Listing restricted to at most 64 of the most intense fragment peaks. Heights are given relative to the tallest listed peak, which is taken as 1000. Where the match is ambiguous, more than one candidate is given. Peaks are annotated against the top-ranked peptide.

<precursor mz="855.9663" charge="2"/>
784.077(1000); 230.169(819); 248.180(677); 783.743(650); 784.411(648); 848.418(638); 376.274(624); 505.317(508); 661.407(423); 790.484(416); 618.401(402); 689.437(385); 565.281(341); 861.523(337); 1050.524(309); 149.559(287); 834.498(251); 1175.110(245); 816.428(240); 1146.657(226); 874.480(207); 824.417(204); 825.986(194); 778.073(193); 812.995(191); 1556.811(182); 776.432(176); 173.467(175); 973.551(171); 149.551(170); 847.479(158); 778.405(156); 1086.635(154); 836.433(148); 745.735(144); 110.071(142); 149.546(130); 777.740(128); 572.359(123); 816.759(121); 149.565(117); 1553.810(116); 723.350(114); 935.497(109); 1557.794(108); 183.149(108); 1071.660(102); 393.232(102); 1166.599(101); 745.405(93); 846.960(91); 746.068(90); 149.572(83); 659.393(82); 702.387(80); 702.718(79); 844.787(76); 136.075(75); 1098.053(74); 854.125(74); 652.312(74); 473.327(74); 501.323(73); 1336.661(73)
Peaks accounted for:
ion	m/z
y1+ +K[+229.1629]	376.274
y2+ +Q[+0.9840]	505.317
y4+ +GV	661.407
y5+ +D	776.432
y9+	1146.657
b1+ +[+229.1629]-Y	393.232
b3+ +GD	565.281
b4+ +S	652.312
b5+ +A	723.350
b6+ +L	836.433
b7+ +V	935.497
b8+ +D	1050.524
parent-H2O++	846.960
imm. Y	136.075
intact tag	230.169
Match: [+229.1629]-YGDSALVDGVQ[+0.9840]K[+229.1629] (0.99)
Modifications: a TMT 6/10/11-plex tag on the N-terminus, deamidation on Q11 and a TMT 6/10/11-plex tag on K12
Formula: C70[13C]8H125N15[15N]2O25
Mass error: -3.6 ppm
Backbone bonds with an ion: 9 of 11
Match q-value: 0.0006
Protein's organism: Chaetomium thermophilum
Precursor neutral mass: 1709.918 Da
Order not shown by the fragments: G2-D3, G9-V10

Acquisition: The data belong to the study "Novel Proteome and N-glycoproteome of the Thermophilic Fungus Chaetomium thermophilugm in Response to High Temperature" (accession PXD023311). Sample species: Thermochaetoides thermophila. Conditions of this sample: strain: CGMCC 3.17990; material: mycelium; medium: CCM medium; time: 3 days growth; temperature: 30, 50 and 55 °C mixed in one TMT set; fraction: 8. For digestion, trypsin was used. Fragmentation: HCD; instrument: Q Exactive Plus.